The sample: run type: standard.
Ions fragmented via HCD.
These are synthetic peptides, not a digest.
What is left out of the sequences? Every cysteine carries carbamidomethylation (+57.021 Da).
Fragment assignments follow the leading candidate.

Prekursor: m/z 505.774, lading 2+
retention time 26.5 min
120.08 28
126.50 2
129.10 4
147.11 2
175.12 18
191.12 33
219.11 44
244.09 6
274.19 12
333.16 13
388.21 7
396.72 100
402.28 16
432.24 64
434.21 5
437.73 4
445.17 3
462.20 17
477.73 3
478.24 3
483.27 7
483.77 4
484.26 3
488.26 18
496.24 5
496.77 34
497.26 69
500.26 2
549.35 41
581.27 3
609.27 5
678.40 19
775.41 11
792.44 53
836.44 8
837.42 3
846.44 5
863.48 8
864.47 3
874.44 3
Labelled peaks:
y(1) +R: 175.12
y(2) +V: 274.19
y(3) +K: 402.28
y(4) +F: 549.35
y(5) +E: 678.40
y(6) +N: 792.44
y(6)(2+): 396.72
y(7) +A: 863.48
y(7)(2+): 432.24
b(2) +FA: 219.11
b(3) +N: 333.16
b(4) +E: 462.20
b(5) +F: 609.27
b(7) +KV: 836.44
y(6)-NH3: 775.41
y(6)-NH3(2+): 388.21
y(7)-NH3: 846.44
b(4)-NH3: 445.17
a(2): 191.12
a(4): 434.21
a(5): 581.27
precursor-H2O(2+): 496.77
precursor-NH3(2+): 497.26
int(NE): 244.09
imm(F): 120.08
Ranking:
#1 FANEFKVR (99%)
Modified residues: none
Formula: C47H71N13O12
Monoisotopic mass: 1009.5345 Da
Cleavages seen: 7 of 7